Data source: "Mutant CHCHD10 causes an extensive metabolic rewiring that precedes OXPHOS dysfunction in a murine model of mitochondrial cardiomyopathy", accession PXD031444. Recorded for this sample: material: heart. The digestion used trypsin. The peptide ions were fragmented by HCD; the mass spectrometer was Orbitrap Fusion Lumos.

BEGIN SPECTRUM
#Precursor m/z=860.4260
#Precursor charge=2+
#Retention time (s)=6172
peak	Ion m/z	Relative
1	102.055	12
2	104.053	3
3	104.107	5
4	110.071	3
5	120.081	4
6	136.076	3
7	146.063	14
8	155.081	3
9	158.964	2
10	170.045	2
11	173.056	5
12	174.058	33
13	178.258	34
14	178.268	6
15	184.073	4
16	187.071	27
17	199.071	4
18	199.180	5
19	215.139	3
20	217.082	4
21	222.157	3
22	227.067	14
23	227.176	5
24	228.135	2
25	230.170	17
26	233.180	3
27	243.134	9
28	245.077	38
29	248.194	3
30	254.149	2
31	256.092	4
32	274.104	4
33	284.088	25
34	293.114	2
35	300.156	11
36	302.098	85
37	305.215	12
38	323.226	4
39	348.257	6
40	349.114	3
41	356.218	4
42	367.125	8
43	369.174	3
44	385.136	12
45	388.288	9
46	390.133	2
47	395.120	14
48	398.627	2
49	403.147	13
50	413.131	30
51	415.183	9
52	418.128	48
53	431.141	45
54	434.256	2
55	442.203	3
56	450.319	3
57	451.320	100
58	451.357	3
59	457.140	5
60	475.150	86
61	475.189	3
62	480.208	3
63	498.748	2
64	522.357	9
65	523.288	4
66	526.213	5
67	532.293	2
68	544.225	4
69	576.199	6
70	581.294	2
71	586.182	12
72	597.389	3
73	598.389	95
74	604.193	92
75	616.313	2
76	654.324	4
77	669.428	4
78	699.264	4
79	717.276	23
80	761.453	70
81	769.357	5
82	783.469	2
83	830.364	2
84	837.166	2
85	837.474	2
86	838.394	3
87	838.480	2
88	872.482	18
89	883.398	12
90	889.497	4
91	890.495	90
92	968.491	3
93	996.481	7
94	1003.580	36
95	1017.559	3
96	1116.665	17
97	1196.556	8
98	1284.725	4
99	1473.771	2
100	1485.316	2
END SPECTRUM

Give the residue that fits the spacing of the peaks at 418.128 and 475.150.
The spacing of 57.022 matches glycine (G), whose residue mass is 57.021.

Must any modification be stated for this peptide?
Yes, it is modified: acetylation on the N-terminus and a TMTpro tag on K11.

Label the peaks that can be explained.
y1 +K(tmtpro) at 451.320, y2 +F at 598.389, y3 +Y at 761.453, y4 +E at 890.495, y5 +I at 1003.580, y6 +L at 1116.665, b1 +(ac)-M at 174.058, b3 +ED at 418.128, b4 +G at 475.150, b5 +E at 604.193, b6 +L at 717.276, b7 +I at 830.364, y4-H2O at 872.482, y8-H2O at 1284.725, b4-H2O at 457.140, b5-H2O at 586.182, b6-H2O at 699.264, a1 at 146.063, a3 at 390.133, a5 at 576.199, int DG at 173.056, int GE at 187.071, int LI-CO at 199.180, int EL-CO at 215.139, int ED-CO at 217.082, int ED-H2O at 227.067, int LI at 227.176, int EL at 243.134, int ED at 245.077, int EDG-H2O at 284.088, int EY at 293.114, int GEL at 300.156, int EDG at 302.098, int ELI at 356.218, int DGEL at 415.183, int EDGE at 431.141, imm(E) at 102.055, imm(M) at 104.053, imm(F) at 120.081, imm(Y) at 136.076, whole tag at 305.215

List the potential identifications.
#1 (ac)-MEDGELIEYFK(tmtpro) (99%)

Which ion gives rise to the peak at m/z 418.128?
It is b3 at m/z 418.128: the first 3 residues (MED), charge 1+.

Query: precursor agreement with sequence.
Against the calculated m/z of 860.4272, the error is -1.4 ppm.

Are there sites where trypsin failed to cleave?
It has none.